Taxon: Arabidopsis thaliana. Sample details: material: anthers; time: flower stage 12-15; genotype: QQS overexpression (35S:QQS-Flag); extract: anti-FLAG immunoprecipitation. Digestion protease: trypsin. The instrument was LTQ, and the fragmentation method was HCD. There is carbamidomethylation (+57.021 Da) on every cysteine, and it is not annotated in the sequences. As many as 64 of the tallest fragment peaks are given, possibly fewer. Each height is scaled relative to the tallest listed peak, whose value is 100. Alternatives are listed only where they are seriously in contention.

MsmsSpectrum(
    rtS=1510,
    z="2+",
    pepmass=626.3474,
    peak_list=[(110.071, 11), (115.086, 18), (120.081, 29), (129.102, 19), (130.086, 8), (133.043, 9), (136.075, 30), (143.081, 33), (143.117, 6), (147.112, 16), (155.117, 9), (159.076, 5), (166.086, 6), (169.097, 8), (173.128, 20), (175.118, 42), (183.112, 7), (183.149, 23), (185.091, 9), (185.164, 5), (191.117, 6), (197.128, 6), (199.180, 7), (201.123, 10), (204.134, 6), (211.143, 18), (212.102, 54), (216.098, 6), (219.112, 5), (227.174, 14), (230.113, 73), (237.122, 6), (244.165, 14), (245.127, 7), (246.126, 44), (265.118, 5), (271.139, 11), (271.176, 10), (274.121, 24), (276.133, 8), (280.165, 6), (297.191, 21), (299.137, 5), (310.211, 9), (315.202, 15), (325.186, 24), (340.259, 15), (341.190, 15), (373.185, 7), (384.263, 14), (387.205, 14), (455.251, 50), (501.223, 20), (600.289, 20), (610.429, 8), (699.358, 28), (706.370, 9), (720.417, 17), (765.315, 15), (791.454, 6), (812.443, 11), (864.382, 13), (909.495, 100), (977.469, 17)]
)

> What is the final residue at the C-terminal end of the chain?
Lysine (K).

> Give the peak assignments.
m/z 147.112: y1 +K
m/z 204.134: y2 +G
m/z 341.190: y3 +H
m/z 501.223: y4 +C
m/z 600.289: y5 +V
m/z 699.358: y6 +V
m/z 812.443: y7 +I
m/z 909.495: y8 +P
m/z 455.251: y8^2
m/z 143.081: b2 +AA
m/z 230.113: b3 +S
m/z 129.102: y1-18
m/z 130.086: y1-17
m/z 212.102: b3-18
m/z 325.186: b4-18
m/z 115.086: a2
m/z 159.076: internal-AS
m/z 173.128: internal-SL-28
m/z 183.112: internal-SL-18
m/z 183.149: internal-LP-28
m/z 201.123: internal-SL
m/z 211.143: internal-LP
m/z 310.211: internal-PIV
m/z 706.370: internal-PIVVCH
m/z 110.071: immonium H
m/z 133.043: immonium C(cam)

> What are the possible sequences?
AASLPIVVCHGK
Confidence in the match: very strong, 99%

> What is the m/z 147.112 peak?
The signal at m/z 147.112 is annotated y1: the last residue (K), charge 1+.